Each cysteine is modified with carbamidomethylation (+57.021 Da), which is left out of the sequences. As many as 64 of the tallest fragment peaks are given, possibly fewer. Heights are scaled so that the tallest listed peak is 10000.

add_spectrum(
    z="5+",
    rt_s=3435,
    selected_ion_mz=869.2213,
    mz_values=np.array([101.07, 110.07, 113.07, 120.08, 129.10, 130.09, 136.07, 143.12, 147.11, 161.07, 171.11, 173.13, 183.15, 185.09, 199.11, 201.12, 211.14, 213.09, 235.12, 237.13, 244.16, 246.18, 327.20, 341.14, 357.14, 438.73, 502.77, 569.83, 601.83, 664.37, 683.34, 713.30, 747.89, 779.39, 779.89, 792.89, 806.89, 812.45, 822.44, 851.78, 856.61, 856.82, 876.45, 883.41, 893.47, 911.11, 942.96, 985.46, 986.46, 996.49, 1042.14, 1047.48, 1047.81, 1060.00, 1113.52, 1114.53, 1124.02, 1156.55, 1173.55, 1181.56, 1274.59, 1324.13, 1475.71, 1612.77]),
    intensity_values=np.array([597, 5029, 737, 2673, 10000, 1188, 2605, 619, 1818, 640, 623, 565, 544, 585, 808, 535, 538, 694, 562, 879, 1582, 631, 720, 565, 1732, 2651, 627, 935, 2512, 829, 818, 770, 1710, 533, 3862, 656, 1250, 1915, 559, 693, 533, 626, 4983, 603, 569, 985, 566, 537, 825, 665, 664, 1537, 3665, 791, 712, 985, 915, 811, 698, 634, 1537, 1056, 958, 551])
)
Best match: GMSAQTHGLLGQFFHPFDFQVSDVHPGSDPTKPDATM[+15.9949]VVK
Match confidence: 99%
Formula: C194H289N51O59S2 | Error: +1.8 ppm | Explained intensity: 81% | Backbone bonds with an ion: 21 of 39 | Neutral mass: 4341.070 Da | Order taken from the database: G1-H7, G8-L9, G11-Q12, P16-D18, S22-D23, P26-D29, P30-T31, A35-M37
Peak assignments: immonium Q = 101.07 | immonium H = 110.07 | immonium F = 120.08 | y1-H2O = 129.10 | y1-NH3 = 130.09 | int GL-CO = 143.12 | y1 = 147.11 | a2 = 161.07 | int GL = 171.11 | y3++ = 173.13 | int DP-CO = 185.09 | int PT = 199.11 | int DP = 213.09 | int HP = 235.12 | int VH = 237.13 | y2 = 246.18 | int PTK = 327.20 | int PGSD = 357.14 | y8++ = 438.73 | y9++ = 502.77 | y11-CH4SO++ = 569.83 | y11++ = 601.83 | y6 = 664.37 | b7 = 713.30 | y15-CH4SO++ = 747.89 | y7 = 779.39 | y15++ = 779.89 | b15++ = 806.89 | y8-CH4SO = 812.45 | y8 = 876.45 | b9 = 883.41 | b18++ = 986.46 | b10 = 996.49 | b29+++ = 1047.48 | b29+++ iso1 = 1047.81 | b19++ = 1060.00 | b31+++ = 1113.52 | b20++ = 1124.02 | b21++ = 1173.55 | b12 = 1181.56 | b23++ = 1274.59 | b24++ = 1324.13 | b14 = 1475.71 | b15 = 1612.77

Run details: The protease used was trypsin. The instrument was Q Exactive HF-X.